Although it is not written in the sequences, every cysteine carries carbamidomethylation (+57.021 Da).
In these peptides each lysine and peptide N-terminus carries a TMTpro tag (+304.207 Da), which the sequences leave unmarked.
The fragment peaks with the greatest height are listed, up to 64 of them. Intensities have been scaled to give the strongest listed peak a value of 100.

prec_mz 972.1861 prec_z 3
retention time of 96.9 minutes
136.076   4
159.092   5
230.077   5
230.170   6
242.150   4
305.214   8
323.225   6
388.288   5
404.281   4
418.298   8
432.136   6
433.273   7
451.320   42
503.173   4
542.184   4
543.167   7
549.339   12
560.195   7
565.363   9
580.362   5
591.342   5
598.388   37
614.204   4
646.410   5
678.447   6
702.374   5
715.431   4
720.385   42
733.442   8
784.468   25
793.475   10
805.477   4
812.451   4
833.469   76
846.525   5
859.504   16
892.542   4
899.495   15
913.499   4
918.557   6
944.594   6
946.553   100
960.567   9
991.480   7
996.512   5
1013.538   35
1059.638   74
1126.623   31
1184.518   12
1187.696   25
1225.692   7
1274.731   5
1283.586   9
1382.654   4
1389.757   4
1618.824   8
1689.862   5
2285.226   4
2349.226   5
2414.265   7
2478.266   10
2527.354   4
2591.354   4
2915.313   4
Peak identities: y1 +K (451.32) | y2 +F (598.39) | y3 +W (784.47) | y4 +D (899.50) | y5 +N (1013.54) | y6 +I (1126.62) | y7 +V (1225.69) | b1 +Q (433.27) | b3 +GT (591.34) | b4 +E (720.39) | b5 +L (833.47) | b6 +L (946.55) | b7 +I (1059.64) | b8 +Q (1187.70) | b9 +S (1274.73) | b10 +D (1389.76) | b12 +ND (1618.82) | b13 +A (1689.86) | y5-NH3 (996.51) | b4-H2O (702.37) | a5 (805.48) | a6 (918.56) | internal DN (230.08) | internal IQ (242.15) | internal SDND (432.14) | immonium W (159.09) | cleaved tag (305.21)
Peptide call: QGTELLIQSDNDAVINDWFK [confident]
PTMs: only the fixed ones
Precursor mass error: -0.2 ppm
Matched intensity: 72%
From protein: Rho GTPase-activating protein 12 (Arhgap12, A0A8I6AN18)
Taxon: Rattus norvegicus
Neutral mass: 2913.536 Da
Order taken from the database: G2-T3, N11-D12

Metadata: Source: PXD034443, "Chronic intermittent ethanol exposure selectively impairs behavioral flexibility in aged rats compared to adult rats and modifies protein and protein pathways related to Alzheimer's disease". organism=Rattus norvegicus. Digestion: trypsin. Mass spectrometer used: Q Exactive HF.